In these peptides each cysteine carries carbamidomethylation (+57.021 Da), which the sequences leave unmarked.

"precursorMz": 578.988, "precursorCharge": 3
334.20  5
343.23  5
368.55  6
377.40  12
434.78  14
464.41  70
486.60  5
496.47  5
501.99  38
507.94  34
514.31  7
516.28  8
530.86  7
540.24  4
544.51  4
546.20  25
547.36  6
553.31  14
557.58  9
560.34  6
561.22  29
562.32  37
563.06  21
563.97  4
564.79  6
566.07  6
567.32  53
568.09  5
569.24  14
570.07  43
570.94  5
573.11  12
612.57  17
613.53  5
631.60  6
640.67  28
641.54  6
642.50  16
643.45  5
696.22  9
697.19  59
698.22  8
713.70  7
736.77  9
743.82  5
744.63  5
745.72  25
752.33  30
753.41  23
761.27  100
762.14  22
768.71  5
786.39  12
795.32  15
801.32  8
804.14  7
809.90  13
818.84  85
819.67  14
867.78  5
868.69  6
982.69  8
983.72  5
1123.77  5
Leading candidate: VDQLRPGTN[+0.9840]GHTLVVK, probability 95%
Molecular formula: C75H127N23O24
Monoisotopic mass: 1733.9424 Da
Cleavages seen: 10 of 15
Protein's organism: Selaginella moellendorffii
What each peak is: 761.27 y14^2+, 818.84 y15^2+, 464.41 b13^3+, 697.19 y13^2+, 562.32 y11^2+, 507.94 y14^3+, 640.67 y12^2+, 546.20 y15^3+, 745.72 b14^2+, 612.57 b5, 795.32 b15^2+, 553.31 y11-H2O^2+, 377.40 y7^2+, 573.11 precursor-H2O^3+, 786.39 b15-NH3^2+ or b15-H2O^2+, 696.22 b13^2+ or y6, 982.69 b9, 868.69 y8, 343.23 b3, 613.53 b5 iso1, 983.72 b9 iso1, 1123.77 y11

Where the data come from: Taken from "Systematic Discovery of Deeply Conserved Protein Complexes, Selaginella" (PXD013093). Sampled organism(s): Selaginella moellendorffii. Recorded for this sample: run type: fraction series; material: green tissue; extract: native protein extract, size exclusion chromatography; fraction: SEC fraction 30. Enzyme: trypsin. Instrument for these spectra: Orbitrap Fusion Lumos. Fragments were measured at unit resolution, so match them within 0.5 m/z.